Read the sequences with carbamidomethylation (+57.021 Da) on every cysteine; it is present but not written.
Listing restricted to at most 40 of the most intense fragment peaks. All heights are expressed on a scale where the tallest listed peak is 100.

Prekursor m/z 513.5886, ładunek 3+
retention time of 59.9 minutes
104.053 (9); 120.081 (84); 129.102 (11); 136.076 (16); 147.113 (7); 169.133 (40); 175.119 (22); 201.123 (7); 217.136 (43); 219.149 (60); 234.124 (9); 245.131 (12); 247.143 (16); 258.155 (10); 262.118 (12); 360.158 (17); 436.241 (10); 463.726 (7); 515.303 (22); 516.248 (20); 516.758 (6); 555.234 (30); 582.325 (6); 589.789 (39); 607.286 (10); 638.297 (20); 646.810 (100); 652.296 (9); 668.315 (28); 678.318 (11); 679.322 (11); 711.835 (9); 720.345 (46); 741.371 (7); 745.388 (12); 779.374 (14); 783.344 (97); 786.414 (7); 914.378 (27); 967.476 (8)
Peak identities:
* 175.119 = y1
* 515.303 = y4
* 258.155 = y4²⁺
* 436.241 = y7²⁺
* 589.789 = y9²⁺
* 646.810 = y10²⁺
* 720.345 = y11²⁺
* 247.143 = b2
* 638.297 = y10-NH3²⁺
* 711.835 = y11-NH3²⁺
* 219.149 = a2
* 234.124 = int(FN-CO)
* 262.118 = int(FN)
* 120.081 = immonium F
Ranked matches:
* VFNFCIQDSPRR, almost certain
Mods: only the fixed ones
Molecular formula: C67H103N21O19S
Observed mass: 1537.744 Da
Likely interfering peptide: LMDIGCYR (2+, m/z 514.24): b2 245.131, b3 360.158, y4 555.234, y5 668.315, y6 783.344, y7 914.378

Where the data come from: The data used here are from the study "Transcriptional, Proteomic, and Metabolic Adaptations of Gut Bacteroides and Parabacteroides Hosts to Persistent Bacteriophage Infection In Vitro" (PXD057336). The protease here was trypsin. Fragmentation was carried out by HCD, with Orbitrap Exploris 480 as the instrument.